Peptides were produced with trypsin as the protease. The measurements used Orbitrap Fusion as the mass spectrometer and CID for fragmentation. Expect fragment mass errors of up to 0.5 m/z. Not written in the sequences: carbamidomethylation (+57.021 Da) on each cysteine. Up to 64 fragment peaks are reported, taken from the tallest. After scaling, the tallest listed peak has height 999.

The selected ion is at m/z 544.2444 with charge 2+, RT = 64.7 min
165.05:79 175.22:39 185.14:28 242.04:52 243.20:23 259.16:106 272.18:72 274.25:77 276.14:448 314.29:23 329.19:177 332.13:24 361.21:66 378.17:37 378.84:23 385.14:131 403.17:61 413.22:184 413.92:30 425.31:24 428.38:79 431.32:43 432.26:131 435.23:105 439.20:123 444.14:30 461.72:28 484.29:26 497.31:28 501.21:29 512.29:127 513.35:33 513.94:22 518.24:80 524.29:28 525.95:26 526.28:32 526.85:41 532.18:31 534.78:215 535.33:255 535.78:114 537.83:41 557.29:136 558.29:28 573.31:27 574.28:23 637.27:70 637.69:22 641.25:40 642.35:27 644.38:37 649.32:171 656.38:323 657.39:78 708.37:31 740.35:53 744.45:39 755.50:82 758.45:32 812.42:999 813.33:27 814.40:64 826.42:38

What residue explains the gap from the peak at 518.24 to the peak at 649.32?
The gap comes to 131.08. The residue that fits is methionine (M), residue mass 131.04.

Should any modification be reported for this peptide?
None to report.

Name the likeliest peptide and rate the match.
FQYMDEVR [confident]

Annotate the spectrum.
mz,ion
175.22,y1
259.16,b2-NH3
274.25,y2
276.14,b2
385.14,y3-H2O
403.17,y3
439.20,b3
501.21,y4-NH3
518.24,y4
535.33,p-H2O^2
649.32,y5
812.42,y6
813.33,y6+i
814.40,b6

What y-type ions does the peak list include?
y1, y2, y3, y4, y5 and y6.

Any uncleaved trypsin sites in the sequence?
It has none.